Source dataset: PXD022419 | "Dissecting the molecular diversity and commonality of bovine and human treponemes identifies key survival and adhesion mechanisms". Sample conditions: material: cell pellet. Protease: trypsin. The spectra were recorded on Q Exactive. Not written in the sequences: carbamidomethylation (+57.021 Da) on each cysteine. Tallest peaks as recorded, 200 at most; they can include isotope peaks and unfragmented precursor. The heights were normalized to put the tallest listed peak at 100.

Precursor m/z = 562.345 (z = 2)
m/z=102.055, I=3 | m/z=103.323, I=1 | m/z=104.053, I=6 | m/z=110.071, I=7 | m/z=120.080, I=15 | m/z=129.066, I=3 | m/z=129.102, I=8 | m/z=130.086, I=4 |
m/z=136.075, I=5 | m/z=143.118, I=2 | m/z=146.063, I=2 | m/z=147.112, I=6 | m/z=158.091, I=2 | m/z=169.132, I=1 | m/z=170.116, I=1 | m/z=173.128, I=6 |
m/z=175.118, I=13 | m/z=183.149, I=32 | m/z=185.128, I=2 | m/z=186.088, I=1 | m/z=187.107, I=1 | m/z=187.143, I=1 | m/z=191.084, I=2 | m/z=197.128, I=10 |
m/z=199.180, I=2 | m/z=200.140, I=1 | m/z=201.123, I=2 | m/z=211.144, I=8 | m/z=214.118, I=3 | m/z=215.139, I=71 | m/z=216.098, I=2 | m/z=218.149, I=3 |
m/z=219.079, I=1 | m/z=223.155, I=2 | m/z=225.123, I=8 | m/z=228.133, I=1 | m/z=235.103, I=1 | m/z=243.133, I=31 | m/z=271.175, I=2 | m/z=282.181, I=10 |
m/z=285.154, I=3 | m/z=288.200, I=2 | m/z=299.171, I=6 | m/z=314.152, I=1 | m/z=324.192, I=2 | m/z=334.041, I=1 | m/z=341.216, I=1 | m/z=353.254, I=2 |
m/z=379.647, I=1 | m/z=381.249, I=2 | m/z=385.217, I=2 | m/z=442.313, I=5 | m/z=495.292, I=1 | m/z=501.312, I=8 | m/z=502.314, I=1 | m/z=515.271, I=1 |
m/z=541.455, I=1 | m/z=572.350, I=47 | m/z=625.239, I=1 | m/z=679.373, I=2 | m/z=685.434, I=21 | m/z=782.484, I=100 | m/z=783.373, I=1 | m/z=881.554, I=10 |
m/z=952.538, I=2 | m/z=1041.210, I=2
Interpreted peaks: 175.118 [y(1) +R], 288.200 [y(2) +L], 501.312 [y(4) +VN], 572.350 [y(5) +A], 685.434 [y(6) +I], 782.484 [y(7) +P], 881.554 [y(8) +V], 243.133 [b(2) +EI], 158.091 [y(1)-NH3], 271.175 [y(2)-NH3], 385.217 [y(3)-NH3], 225.123 [b(2)-H2O], 324.192 [b(3)-H2O], 102.055 [a(1)], 215.139 [a(2)], 169.132 [internal-VP-CO], 183.149 [internal-PI-CO], 185.128 [internal-IA], 197.128 [internal-VP], 200.140 [internal-NL-CO], 211.144 [internal-PI], 214.118 [internal-VN], 228.133 [internal-NL], 282.181 [internal-PIA], 285.154 [internal-AVN], 381.249 [internal-VPIA], 495.292 [internal-PIAVN], 502.314 [y(4) iso1]
Interpretation: EIVPIAVNLR [firm, 99%]
PTMs: none
Calculated monoisotopic mass: 1122.6761 Da
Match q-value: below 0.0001
Order not shown by the fragments: E1-I2, V7-N8